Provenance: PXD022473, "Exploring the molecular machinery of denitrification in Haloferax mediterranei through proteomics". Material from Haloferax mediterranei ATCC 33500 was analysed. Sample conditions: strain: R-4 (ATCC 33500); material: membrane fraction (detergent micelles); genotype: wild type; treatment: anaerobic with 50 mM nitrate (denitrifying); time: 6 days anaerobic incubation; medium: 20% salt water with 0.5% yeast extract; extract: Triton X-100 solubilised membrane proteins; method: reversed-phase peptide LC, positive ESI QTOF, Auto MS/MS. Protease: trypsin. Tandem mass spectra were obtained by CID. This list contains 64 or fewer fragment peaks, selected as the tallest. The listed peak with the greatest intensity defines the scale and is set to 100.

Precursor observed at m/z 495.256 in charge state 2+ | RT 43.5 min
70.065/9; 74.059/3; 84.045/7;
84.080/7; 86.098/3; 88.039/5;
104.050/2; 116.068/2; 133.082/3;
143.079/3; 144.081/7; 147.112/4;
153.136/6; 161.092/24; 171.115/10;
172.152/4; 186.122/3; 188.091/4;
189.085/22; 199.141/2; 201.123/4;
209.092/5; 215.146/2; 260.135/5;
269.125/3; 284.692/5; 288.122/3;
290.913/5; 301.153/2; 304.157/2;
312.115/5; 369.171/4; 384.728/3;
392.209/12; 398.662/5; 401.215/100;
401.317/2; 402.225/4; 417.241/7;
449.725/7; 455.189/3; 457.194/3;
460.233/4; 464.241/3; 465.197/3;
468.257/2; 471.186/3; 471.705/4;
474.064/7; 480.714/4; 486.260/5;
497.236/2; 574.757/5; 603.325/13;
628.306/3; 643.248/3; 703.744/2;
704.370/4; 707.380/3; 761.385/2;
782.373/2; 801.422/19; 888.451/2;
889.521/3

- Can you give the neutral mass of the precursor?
  Multiplying (m/z − 1.00728) by 2 gives a neutral mass of 988.497 Da.

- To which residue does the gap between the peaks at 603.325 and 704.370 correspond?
  Observed 101.045, residue mass 101.048, matched to threonine (T).

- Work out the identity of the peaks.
  immonium P at 70.065, a1 at 74.059, immonium E-H2O at 84.045, immonium L/I at 86.098, a2 at 161.092, b2 at 189.085, y2 at 304.157, b4-H2O at 369.171, y6-H2O++ at 392.209, y6++ at 401.215, y3 at 417.241, y4 at 603.325, y5 at 704.370, y6 at 801.422, y7 at 888.451

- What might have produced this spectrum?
  1) TSPTWLER (99%)

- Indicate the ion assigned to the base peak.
  The ion observed at m/z 401.215 is y6++. It represents the last 6 residues (PTWLER), charge 2+.